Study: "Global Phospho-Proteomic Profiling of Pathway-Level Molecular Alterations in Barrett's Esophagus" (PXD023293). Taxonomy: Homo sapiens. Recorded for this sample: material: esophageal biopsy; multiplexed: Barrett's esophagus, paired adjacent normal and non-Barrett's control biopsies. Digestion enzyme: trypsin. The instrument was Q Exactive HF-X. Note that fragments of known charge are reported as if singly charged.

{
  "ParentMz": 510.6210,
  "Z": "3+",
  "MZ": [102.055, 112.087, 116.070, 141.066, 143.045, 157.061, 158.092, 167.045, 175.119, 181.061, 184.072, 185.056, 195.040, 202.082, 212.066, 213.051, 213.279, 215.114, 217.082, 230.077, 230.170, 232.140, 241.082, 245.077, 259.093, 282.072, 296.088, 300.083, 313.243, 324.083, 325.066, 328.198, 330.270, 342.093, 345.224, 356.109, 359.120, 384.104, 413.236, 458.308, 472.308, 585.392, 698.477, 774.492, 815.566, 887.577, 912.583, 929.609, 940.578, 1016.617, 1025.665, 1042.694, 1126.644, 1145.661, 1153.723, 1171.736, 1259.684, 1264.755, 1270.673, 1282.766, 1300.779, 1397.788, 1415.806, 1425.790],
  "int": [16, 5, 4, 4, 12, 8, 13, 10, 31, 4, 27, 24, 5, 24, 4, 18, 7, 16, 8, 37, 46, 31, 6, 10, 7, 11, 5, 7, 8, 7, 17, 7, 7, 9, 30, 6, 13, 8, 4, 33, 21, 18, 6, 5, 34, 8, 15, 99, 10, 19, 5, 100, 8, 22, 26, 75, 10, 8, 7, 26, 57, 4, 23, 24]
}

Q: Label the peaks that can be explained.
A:
y1: 175.119
y2: 232.140
y3: 345.224
y4: 458.308
y5: 815.566
y6: 929.609
y7: 1042.694
y8: 1171.736
y9: 1300.779
y10: 1415.806
b2: 230.077
b3: 359.120
y1-NH3: 158.092
y2-NH3: 215.114
y3-NH3: 328.198
y6-NH3: 912.583
y7-NH3: 1025.665
y8-H2O: 1153.723
y9-H2O: 1282.766
y10-H2O: 1397.788
b2-H2O: 212.066
b2-NH3: 213.051
b3-NH3: 342.093
a2: 202.082
DE-CO internal: 217.082
EE-H2O internal: 241.082
DE internal: 245.077
EE internal: 259.093
NK(+229.16) internal: 472.308
LNK(+229.16) internal: 585.392
LNK(+229.16)L internal: 698.477
immonium E: 102.055
immonium R-NH3: 112.087
cleaved tag: 230.170

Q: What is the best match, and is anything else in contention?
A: NDEELNK(+229.16)LLGR, probability 0.99

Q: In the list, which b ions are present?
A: b2 and b3.

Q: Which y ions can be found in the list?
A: y1, y2, y3, y4, y5, y6, y7, y8, y9 and y10.

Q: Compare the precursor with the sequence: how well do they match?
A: Using the theoretical m/z of 510.6210, one obtains an error of 0.0 ppm.